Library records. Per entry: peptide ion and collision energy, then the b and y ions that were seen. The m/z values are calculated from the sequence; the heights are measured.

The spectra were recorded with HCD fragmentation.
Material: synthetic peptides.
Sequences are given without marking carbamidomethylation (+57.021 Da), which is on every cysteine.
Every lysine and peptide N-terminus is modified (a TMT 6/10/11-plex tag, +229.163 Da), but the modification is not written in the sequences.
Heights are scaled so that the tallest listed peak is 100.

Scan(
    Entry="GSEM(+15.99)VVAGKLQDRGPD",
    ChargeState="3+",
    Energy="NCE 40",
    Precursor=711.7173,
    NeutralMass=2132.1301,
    productMz=[231.098,287.192,288.119,374.224,444.220,503.266,559.247,579.327,607.838,643.357,650.302,667.381,687.306,692.891,742.425,749.370,800.390,1214.669,1285.706,1384.775],
    height=[39,17,22,17,100,48,13,9,17,22,22,9,13,17,17,13,13,13,17,9],
    ion=["y2","b1","y3","b2","y4","b3","y5","y8(2+)","y9(2+)","y10(2+)","b4","b9(2+)","y6","y11(2+)","y12(2+)","b5","y7","y9","y10","y11"]
)

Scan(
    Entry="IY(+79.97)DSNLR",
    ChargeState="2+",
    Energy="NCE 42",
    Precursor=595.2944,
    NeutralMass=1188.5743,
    productMz=[175.119,288.203,343.254,402.246,489.278,586.284,604.305,701.311,788.343,847.335,902.386],
    height=[100,17,31,6,62,11,7,29,4,3,8],
    ion=["y1","y2","b1","y3","y4","b2","y5","b3","b4","y6","b5"]
)

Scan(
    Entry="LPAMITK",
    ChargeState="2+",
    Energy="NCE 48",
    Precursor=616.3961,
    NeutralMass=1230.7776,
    productMz=[343.254,376.276,440.307,477.323,511.344,590.407,642.385,721.448,755.469,792.485,889.538],
    height=[100,62,11,77,28,25,17,15,3,11,21],
    ion=["b1","y1","b2","y2","b3","y3","b4","y4","b5","y5","y6"]
)

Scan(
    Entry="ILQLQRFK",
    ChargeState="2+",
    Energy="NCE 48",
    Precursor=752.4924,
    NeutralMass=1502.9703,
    productMz=[343.254,376.276,456.338,523.344,584.397,679.445,697.481,807.504,825.540,1048.646,1161.731],
    height=[100,30,47,21,51,3,13,2,8,2,4],
    ion=["b1","y1","b2","y2","b3","y3","b4","y4","b5","y6","y7"]
)

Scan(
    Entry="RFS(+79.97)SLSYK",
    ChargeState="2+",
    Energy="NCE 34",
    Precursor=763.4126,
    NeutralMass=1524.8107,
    productMz=[376.276,386.271,533.340,539.339,626.371,739.455,826.487],
    height=[91,100,23,42,53,23,66],
    ion=["y1","b1","b2","y2","y3","y4","y5"]
)

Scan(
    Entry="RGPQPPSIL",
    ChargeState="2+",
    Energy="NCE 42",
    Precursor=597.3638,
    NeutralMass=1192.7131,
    productMz=[132.102,245.186,332.218,334.706,383.232,386.271,429.271,431.758,443.293,475.274,526.324,531.817,540.346,668.404,765.457,949.542],
    height=[7,12,2,71,100,20,16,47,6,76,55,7,20,43,2,11],
    ion=["y1","y2","y3","b4(2+)","b5(2+)","b1","y4","b6(2+)","b2","b7(2+)","y5","b8(2+)","b3","b4","b5","b7"]
)

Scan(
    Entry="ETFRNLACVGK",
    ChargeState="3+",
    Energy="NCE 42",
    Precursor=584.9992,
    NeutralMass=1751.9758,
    productMz=[266.686,359.213,376.276,382.219,433.297,439.240,460.260,495.782,531.301,532.366,607.329,611.316,647.369,660.850,689.361,692.396,697.892,763.433,876.517,990.560,1061.594,1221.625],
    height=[1,25,26,19,100,15,27,6,6,38,21,10,11,2,2,33,7,29,5,5,2,3],
    ion=["y3(2+)","b1","y1","b4(2+)","y2","b5(2+)","b2","b6(2+)","b7(2+)","y3","b3","b8(2+)","y9(2+)","b9(2+)","b10(2+)","y4","y10(2+)","y5","y6","y7","b7","b8"]
)